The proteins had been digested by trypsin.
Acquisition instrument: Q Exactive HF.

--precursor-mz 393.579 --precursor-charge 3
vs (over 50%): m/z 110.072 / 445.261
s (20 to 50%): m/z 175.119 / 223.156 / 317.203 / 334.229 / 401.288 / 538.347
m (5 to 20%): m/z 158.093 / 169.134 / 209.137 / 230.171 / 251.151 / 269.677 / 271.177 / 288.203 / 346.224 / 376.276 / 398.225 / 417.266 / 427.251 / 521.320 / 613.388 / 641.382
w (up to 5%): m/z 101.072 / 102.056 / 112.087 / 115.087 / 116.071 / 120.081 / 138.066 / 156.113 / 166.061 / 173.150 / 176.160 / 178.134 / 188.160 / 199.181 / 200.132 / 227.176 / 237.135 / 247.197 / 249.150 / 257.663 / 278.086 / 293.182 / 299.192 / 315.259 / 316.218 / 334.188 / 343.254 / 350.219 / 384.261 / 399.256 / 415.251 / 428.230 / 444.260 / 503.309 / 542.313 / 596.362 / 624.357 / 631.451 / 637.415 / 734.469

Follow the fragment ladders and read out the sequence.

The precursor at m/z 393.579, charge 3+, has a neutral mass of 1177.715 Da.

The y series is read from the C-terminus and starts from water plus a proton (19.018):
y1 175.119: +156.101 = R
y2 288.203: +113.084 = L/I
y3 401.288: +113.085 = L/I
y4 538.347: +137.059 = H
y5 637.415: +99.068 = V
y6 734.469: +97.054 = P
MH+ exceeds the last y ion by 444.25, corresponding to a gap that may be N + T, or Q + S, after taking off the terminal +229.16 (this step gives no order)

Take a proton (1.007) as the start and read the b series from the N-terminus:
b1 317.203: +316.196 = S with the terminal +229.16
b2 445.261: +128.058 = Q
b3 542.313: +97.052 = P
b4 641.382: +99.069 = V

For the matched peptide, [TMT6plex]-SQPVHILR, the calculated mass is 1177.713 Da. The mass differences alone cannot distinguish L from I.

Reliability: confident
Fragment annotation: imm Q at 101.072, imm H at 110.072, imm R-NH3 at 112.087, y1-NH3+ at 158.093, y1+ at 175.119, internal-IL-CO at 199.181, internal-HI-CO at 223.156, internal-IL at 227.176, intact tag at 230.171, internal-VH at 237.135, internal-HI at 251.151, y4++ at 269.677, y2-NH3+ at 271.177, y2+ at 288.203, b1+ at 317.203, internal-PVH at 334.188, internal-VHI at 350.219, y3-NH3+ at 384.261, y3+ at 401.288, a2+ at 417.266, b2-H2O+ at 427.251, b2-NH3+ at 428.230, b2+ at 445.261, y4-NH3+ at 521.320, y4+ at 538.347, b3+ at 542.313, a4+ at 613.388, b4-NH3+ at 624.357, y5+ at 637.415, b4+ at 641.382, y6+ at 734.469